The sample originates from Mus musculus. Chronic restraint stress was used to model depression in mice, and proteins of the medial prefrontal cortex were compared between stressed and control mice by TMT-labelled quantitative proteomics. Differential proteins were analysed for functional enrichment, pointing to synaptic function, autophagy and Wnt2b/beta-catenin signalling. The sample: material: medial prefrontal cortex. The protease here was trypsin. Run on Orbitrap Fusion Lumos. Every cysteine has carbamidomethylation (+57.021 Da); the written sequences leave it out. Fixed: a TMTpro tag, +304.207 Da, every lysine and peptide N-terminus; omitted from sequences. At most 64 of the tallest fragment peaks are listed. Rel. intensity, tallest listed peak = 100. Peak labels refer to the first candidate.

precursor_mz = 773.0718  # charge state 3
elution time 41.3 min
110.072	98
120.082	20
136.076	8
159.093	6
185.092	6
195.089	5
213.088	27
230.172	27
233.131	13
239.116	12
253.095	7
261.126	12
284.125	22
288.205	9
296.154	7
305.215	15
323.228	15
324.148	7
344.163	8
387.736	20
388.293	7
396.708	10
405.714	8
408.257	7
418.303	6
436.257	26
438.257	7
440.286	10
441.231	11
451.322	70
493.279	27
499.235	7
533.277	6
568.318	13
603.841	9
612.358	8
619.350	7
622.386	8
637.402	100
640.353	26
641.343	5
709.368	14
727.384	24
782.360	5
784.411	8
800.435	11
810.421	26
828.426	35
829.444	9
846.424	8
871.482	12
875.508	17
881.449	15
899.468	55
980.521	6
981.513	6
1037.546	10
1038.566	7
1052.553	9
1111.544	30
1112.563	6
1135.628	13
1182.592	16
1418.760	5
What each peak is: 451.322 y1 +K, 637.402 y2 +W, 387.736 y3 2+ +H, 875.508 y4 +T, 438.257 y4 2+, 1038.566 y5 +Y, 1135.628 y6 +P, 568.318 y6 2+, 603.841 y7 2+ +A, 1418.760 y9 +PD, 436.257 b1 +M, 493.279 b2 +G, 640.353 b3 +F, 727.384 b4 +S, 828.426 b5 +T, 899.468 b6 +A, 1111.544 b8 +PD, 1182.592 b9 +A, 709.368 b4-H2O, 810.421 b5-H2O, 881.449 b6-H2O, 408.257 a1, 612.358 a3, 800.435 a5, 185.092 int PD-CO, 213.088 int PD, 233.131 int PY-CO, 239.116 int TH, 261.126 int PY, 284.125 int APD, 296.154 int HW-CO, 324.148 int HW, 499.235 int PYTH, 110.072 immonium H, 120.082 immonium F, 136.076 immonium Y, 159.093 immonium W, 305.215 intact tag
Best candidate: MGFSTAPDAPYTHWK (near certain)
PTMs: only the fixed ones; Elemental formula: C95[13C]14H159N21[15N]4O28S; Bond coverage: 13 of 14; Protein's organism: Mus musculus; Measured neutral mass: 2316.194 Da; Order not shown by the fragments: P7-D8